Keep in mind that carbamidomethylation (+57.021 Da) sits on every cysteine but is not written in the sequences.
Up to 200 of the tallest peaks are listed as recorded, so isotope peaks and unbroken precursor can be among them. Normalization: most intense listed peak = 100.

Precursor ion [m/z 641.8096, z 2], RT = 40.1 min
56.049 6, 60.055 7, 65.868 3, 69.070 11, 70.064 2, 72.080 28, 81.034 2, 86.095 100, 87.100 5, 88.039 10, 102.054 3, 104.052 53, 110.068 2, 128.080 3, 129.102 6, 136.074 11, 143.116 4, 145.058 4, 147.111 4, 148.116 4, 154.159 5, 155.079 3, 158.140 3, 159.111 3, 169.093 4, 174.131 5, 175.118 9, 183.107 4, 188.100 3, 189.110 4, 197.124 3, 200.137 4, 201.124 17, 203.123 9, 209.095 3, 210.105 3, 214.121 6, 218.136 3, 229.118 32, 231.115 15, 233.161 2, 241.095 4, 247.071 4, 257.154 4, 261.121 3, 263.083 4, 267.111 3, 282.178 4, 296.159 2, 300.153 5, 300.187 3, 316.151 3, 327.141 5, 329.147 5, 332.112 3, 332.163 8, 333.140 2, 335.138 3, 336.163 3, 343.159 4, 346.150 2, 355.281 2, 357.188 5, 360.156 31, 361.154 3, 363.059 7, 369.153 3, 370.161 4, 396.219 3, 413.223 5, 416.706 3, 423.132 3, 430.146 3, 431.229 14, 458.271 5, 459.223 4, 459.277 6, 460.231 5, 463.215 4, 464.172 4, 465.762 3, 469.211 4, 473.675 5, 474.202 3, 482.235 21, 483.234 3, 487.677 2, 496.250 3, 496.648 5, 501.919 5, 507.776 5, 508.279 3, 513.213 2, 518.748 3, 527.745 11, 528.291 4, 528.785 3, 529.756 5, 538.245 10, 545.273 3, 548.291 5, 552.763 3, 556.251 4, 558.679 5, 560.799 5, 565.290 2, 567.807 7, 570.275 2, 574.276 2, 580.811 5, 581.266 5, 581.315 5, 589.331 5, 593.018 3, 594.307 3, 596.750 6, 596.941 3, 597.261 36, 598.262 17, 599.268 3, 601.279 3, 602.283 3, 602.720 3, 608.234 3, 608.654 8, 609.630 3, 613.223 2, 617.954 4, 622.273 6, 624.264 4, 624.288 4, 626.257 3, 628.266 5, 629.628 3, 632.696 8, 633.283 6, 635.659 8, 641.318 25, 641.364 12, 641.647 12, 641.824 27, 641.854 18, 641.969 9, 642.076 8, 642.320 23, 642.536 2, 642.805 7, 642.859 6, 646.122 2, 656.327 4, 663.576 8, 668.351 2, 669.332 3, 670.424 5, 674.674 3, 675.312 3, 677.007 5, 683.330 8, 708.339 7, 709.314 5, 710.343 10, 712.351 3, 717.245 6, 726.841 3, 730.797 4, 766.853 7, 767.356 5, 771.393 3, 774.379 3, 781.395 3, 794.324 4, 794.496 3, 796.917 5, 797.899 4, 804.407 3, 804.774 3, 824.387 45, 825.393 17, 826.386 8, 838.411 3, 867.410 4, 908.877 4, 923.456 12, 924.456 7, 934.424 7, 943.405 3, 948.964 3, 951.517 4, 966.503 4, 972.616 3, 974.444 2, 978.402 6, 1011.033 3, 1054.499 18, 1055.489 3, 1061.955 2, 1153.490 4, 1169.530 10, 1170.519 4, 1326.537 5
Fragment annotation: {"175.118": "y1 +R", "482.235": "y4 +GSY", "597.261": "y5 +D", "710.343": "y6 +L", "824.387": "y7 +N", "923.456": "y8 +V", "1054.499": "y9 +M", "527.745": "y9(2+)", "1169.530": "y10 +D", "229.118": "b2 +ID", "360.156": "b3 +M", "459.223": "b4 +V", "518.748": "y9-18(2+)", "556.251": "b5-17", "668.351": "b6-18", "669.332": "b6-17", "201.124": "a2", "332.163": "a3", "431.229": "a4", "633.283": "precursor-17(2+)", "231.115": "internal MV", "343.159": "internal NLD", "72.080": "immonium V", "86.095": "immonium L/I", "88.039": "immonium D", "104.052": "immonium M", "136.074": "immonium Y", "87.100": "immonium L/I M+1", "483.234": "y4 M+1", "598.262": "y5 M+1", "599.268": "y5 M+2", "825.393": "y7 M+1", "924.456": "y8 M+1"}
Plausible peptides:
1. IDMVNLDGSYR | firm
Modified residues: none
Molecular formula: C54H87N15O19S
Theoretical neutral mass: 1281.6023 Da
Precursor error: +1.8 ppm
Backbone bonds with an ion: 8 of 10
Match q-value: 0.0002
Source protein: Low-density lipoprotein receptor-related protein 2 (LRP2, P98164)
Order not fixed by the main ion series: G8-Y10

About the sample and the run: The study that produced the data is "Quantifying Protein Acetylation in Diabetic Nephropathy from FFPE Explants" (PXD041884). Derived from Homo sapiens. Protease: trypsin. The measurements used 6550 iFunnel Q-TOF LC/MS as the mass spectrometer and CID for fragmentation.